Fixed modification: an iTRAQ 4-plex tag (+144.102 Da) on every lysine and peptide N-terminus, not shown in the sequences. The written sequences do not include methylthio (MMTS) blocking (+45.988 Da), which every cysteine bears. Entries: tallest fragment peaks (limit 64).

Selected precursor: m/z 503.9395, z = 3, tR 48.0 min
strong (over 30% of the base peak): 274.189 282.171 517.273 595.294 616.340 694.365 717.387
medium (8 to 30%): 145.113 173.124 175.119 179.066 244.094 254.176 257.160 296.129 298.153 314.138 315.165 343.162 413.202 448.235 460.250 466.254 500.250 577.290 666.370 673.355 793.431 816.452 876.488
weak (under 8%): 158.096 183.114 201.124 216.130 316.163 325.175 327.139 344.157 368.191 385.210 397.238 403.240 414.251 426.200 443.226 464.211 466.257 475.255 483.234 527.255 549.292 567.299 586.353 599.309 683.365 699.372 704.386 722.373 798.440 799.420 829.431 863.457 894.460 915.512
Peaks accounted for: 175.119: y1; 183.114: internal VT-H2O; 201.124: internal VT; 244.094: internal GGE; 254.176: a1; 257.160: y2-NH3; 274.189: y2; 282.171: b1; 298.153: b4²⁺; 315.165: internal TVGG; 343.162: internal VGGE; 413.202: internal PSEV; 443.226: y4-NH3; 448.235: b3-H2O; 460.250: y4; 466.254: b3; 500.250: y5-NH3; 517.273: y5; 567.299: a4; 577.290: b4-H2O; 595.294: b4; 599.309: y6-NH3; 616.340: y6; 666.370: a5; 694.365: b5; 699.372: y7-H2O; 717.387: y7; 793.431: b6; 798.440: y8-H2O; 799.420: y8-NH3; 816.452: y8; 915.512: y9
Interpretation: HPSEVVTVGGEVR
Reliability: 99%
Modifications: only the fixed ones; Formula: C62[13C]3H108N19[15N]O21; Error: -6.8 ppm; Cleavages seen: 10 of 12

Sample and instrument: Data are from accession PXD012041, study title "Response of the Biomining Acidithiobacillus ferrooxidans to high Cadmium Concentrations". organism=Acidithiobacillus ferrooxidans ATCC 53993. Conditions of this sample: strain: ATCC 53993; material: cells; itraq mix: control (114), adapted to 100 mM CdSO4 (115), 60 min shock in 75 mM CdSO4 (116). Cleavage enzyme: trypsin. The data come from TripleTOF 5600.